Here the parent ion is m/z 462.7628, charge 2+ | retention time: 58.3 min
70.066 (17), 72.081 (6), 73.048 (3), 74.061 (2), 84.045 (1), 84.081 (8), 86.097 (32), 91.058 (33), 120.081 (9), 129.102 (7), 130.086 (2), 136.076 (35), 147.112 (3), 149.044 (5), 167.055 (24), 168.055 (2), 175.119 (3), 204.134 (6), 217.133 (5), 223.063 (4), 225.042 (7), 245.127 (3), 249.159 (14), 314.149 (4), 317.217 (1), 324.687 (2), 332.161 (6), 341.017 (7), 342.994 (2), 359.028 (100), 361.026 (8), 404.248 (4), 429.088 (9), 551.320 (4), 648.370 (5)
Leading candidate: YIPFSIGK (high, 99%)
Modified residues: none | Chemical formula: C46H69N9O11 | Calculated monoisotopic mass: 923.5117 Da | Precursor error: -0.7 ppm | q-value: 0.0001
Fragment annotation:
70.066 17 imm(P)
72.081 6 unknown
73.048 3 unknown
74.061 2 unknown
84.045 1 unknown
84.081 8 imm(K-NH3)
86.097 32 imm(L/I)
91.058 33 unknown
120.081 9 imm(F)
129.102 7 y1-H2O
130.086 2 y1-NH3
136.076 35 imm(Y)
147.112 3 y1
149.044 5 unknown
167.055 24 unknown
168.055 2 unknown
175.119 3 unknown
204.134 6 y2
217.133 5 unknown
223.063 4 unknown
225.042 7 unknown
245.127 3 unknown
249.159 14 a2
314.149 4 internal-PFS-H2O
317.217 1 y3
324.687 2 y6++
332.161 6 internal-PFS
341.017 7 unknown
342.994 2 unknown
359.028 100 unknown
361.026 8 unknown
404.248 4 y4
429.088 9 unknown
551.320 4 y5
648.370 5 y6

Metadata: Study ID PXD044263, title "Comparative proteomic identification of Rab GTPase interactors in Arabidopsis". The biological material was derived from Arabidopsis thaliana. Conditions of this sample: strain: Col-0; material: roots; treatment: naphthyl acetic acid; dose: 5 µM; time: 3 days after treatment (17 days growth); medium: 0.3x Murashige and Skoog, 1% sucrose, liquid; extract: anti-GFP co-immunoprecipitation of crosslinked microsomes. Peptides were produced with trypsin as the protease. MS/MS acquired on Q Exactive.